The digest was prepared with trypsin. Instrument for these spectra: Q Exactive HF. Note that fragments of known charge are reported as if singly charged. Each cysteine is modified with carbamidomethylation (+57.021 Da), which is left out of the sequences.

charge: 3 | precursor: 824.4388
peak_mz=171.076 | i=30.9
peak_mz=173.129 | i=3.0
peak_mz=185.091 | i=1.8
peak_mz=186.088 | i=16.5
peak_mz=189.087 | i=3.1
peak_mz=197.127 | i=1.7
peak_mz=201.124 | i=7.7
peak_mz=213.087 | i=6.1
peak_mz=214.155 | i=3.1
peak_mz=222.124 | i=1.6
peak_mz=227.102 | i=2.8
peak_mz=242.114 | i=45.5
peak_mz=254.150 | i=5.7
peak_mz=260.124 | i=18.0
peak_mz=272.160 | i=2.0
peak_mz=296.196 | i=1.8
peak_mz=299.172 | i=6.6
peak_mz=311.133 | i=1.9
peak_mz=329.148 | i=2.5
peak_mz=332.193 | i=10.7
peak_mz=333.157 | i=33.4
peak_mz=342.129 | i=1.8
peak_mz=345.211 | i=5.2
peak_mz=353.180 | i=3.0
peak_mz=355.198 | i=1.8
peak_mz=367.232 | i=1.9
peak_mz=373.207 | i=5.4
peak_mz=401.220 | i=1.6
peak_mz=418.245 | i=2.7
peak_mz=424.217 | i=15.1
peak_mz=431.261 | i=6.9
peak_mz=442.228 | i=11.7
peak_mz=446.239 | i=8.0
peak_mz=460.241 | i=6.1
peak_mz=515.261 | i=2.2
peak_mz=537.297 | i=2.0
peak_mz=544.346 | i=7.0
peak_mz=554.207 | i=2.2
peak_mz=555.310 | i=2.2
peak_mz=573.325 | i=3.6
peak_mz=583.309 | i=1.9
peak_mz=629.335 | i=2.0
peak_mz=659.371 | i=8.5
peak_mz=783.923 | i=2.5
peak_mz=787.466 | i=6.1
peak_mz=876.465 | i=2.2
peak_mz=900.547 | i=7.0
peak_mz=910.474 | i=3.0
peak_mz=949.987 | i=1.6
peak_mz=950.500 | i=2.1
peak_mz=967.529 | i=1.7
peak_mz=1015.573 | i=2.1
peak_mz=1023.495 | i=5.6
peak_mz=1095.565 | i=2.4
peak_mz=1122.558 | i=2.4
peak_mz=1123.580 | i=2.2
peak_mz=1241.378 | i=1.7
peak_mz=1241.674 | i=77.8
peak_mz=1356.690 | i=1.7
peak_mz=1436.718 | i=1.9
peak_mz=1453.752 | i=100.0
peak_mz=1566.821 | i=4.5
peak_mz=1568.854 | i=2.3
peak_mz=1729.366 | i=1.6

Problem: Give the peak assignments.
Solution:
| m/z | ion |
|---|---|
| 332.19 | y3 +GQK |
| 431.26 | y4 +V |
| 544.35 | y5 +I |
| 659.37 | y6 +D |
| 787.47 | y7 +K |
| 900.55 | y8 +I |
| 1015.57 | y9 +D |
| 1241.67 | y11 +PE |
| 1356.69 | y12 +D |
| 1453.75 | y13 +P |
| 1566.82 | y14 +L |
| 783.92 | y14 2+ |
| 876.47 | y16 2+ +GQ |
| 949.99 | y17 2+ +F |
| 189.09 | b2 +ST |
| 260.12 | b3 +A |
| 373.21 | b4 +I |
| 460.24 | b5 +S |
| 573.33 | b6 +L |
| 1436.72 | y13-NH3 |
| 171.08 | b2-H2O |
| 242.11 | b3-H2O |
| 355.20 | b4-H2O |
| 442.23 | b5-H2O |
| 555.31 | b6-H2O |
| 345.21 | a4 |
| 173.13 | int IS-CO |
| 185.09 | int PD-CO |
| 186.09 | int GQ |
| 201.12 | int IS |
| 213.09 | int PD |
| 227.10 | int PE |
| 254.15 | int AIS-H2O |
| 272.16 | int AIS |
| 299.17 | int GQL |
| 333.16 | int FGQ |
| 342.13 | int DPE |
| 446.24 | int LFGQ |
| 554.21 | int PDPED |
| 583.31 | int PEDIK |

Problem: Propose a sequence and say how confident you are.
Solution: STAISLFGQLPDPEDIKDIVGQK
Assignment confidence: near certain

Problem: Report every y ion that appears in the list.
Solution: y3, y4, y5, y6, y7, y8, y9, y11, y12, y13, y14, y16 and y17.

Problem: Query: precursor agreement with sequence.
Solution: The calculated m/z comes out at 824.4391, for an error of -0.4 ppm.